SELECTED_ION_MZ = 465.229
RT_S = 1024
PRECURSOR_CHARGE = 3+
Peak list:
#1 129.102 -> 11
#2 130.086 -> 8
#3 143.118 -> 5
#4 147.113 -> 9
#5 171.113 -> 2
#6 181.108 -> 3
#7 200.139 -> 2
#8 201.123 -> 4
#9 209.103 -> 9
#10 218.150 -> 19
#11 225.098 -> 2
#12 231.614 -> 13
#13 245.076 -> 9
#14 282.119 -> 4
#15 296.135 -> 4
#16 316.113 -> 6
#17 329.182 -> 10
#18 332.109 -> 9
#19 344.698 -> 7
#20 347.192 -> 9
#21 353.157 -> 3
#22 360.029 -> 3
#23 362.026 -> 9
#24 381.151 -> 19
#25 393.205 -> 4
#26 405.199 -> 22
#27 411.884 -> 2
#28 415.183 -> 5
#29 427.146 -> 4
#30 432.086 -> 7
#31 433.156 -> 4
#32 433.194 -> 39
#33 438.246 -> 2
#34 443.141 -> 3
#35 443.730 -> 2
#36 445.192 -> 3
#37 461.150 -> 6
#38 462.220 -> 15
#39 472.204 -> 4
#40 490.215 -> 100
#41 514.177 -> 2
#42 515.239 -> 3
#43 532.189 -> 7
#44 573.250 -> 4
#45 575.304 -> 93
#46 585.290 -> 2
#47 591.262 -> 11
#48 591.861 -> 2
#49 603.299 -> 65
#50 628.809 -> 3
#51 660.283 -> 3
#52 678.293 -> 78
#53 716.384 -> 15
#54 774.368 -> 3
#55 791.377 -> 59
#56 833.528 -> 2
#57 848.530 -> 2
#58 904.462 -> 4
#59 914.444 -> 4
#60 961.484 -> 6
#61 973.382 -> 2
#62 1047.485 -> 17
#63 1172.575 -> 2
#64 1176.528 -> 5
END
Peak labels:
147.113 → y1 +K
218.150 → y2 +A
347.192 → y3 +E
462.220 → y4 +D
231.614 → y4^2
591.262 → y5 +E
678.293 → y6 +S
791.377 → y7 +I
904.462 → y8 +I
961.484 → y9 +G
628.809 → y12^2 +ASH
209.103 → b2 +HA
296.135 → b3 +S
433.194 → b4 +H
490.215 → b5 +G
603.299 → b6 +I
716.384 → b7 +I
1047.485 → b10 +SED
1176.528 → b11 +E
129.102 → y1-H2O
130.086 → y1-NH3
200.139 → y2-H2O
201.123 → y2-NH3
329.182 → y3-H2O
445.192 → y4-NH3
573.250 → y5-H2O
660.283 → y6-H2O
443.730 → y8-H2O^2
415.183 → b4-H2O
472.204 → b5-H2O
585.290 → b6-H2O
393.205 → b8-H2O^2
914.444 → b9-H2O
515.239 → b10-H2O^2
181.108 → a2
405.199 → a4
575.304 → a6
143.118 → int(GI-CO)
171.113 → int(GI)
225.098 → int(SH)
245.076 → int(ED)
282.119 → int(SHG)
316.113 → int(DEA)
332.109 → int(SED)
353.157 → int(ASHG)
461.150 → int(SEDE)
Best hit: HASHGIISEDEAK - high
Mods: none
Explained intensity: 90%
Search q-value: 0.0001
Taxon: Staphylococcus aureus
Observed mass: 1392.665 Da
Order not fixed by the main ion series: none

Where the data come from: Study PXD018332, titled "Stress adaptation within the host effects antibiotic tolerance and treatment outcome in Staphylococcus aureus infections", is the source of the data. The sample was taken from Staphylococcus aureus. Peptides were generated by digestion with trypsin. What were the spectra measured on? Q Exactive.